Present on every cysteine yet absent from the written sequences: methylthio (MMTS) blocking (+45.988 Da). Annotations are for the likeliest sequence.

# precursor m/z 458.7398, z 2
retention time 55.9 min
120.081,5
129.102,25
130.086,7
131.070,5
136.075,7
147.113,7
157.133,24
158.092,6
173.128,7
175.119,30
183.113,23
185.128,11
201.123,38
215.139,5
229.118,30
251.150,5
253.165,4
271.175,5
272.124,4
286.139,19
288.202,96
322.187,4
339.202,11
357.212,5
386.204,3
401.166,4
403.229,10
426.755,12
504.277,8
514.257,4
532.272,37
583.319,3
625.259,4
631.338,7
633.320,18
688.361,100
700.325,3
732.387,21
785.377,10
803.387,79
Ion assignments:
175.12  y1 +R
288.20  y2 +L
403.23  y3 +D
532.27  y4 +E
631.34  y5 +V
688.36  y6 +G
803.39  y7 +D
229.12  b2 +LD
286.14  b3 +G
158.09  y1-NH3
271.18  y2-NH3
386.20  y3-NH3
785.38  y7-H2O
201.12  a2
272.12  int. DGV
401.17  int. DGVE
Hits:
- LDGVEDLR [firm, 99%]
Theoretical neutral mass: 915.4662 Da
Mass error: -1.2 ppm
Matched intensity: 68%
Cleavages seen: 7 of 7
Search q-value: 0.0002
Measured neutral mass: 915.465 Da
Residues whose order the peaks leave open: none

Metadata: Origin (species): Marchantia polymorpha. For digestion, trypsin was used. The peptide ions were fragmented by HCD; the mass spectrometer was Orbitrap Exploris 480.